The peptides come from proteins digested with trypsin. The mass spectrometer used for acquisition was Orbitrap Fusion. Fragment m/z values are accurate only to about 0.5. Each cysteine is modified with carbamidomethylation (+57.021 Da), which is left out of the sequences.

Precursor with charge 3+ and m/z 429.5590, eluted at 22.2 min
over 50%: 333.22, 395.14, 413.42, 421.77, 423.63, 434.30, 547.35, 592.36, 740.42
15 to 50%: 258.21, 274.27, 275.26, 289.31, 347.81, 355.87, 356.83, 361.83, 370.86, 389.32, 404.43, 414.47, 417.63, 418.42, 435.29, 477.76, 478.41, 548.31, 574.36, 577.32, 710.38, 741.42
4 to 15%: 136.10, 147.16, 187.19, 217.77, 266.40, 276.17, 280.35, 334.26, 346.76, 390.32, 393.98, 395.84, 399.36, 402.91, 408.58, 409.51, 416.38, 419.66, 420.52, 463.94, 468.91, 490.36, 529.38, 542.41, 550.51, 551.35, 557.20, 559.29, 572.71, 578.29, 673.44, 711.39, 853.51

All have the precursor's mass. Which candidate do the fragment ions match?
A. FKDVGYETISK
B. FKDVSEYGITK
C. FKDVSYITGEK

Candidate C. Matched b and y fragment ions: 14 for A, 11 for B and 17 for C.

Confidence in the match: 0.99
Ion assignments:
  136.10 imm Y
  147.16 y1
  217.77 y4^2+
  258.21 b2-H2O or y2-H2O
  274.27 y5^2+
  280.35 b5-H2O^2+
  289.31 b5^2+
  333.22 y3
  346.76 y6-H2O^2+
  355.87 y6^2+
  361.83 b6-H2O^2+
  370.86 b6^2+
  399.36 y7^2+
  418.42 b7-H2O^2+
  423.63 precursor-H2O^3+
  434.30 y4
  435.29 y4 isotope
  468.91 b8-H2O^2+
  477.76 b8^2+
  490.36 b4
  529.38 y5-H2O
  547.35 y5
  548.31 y5 isotope
  559.29 b5-H2O
  577.32 b5
  578.29 b5 isotope
  710.38 y6
  711.39 y6 isotope
  740.42 b6
  741.42 b6 isotope
  853.51 b7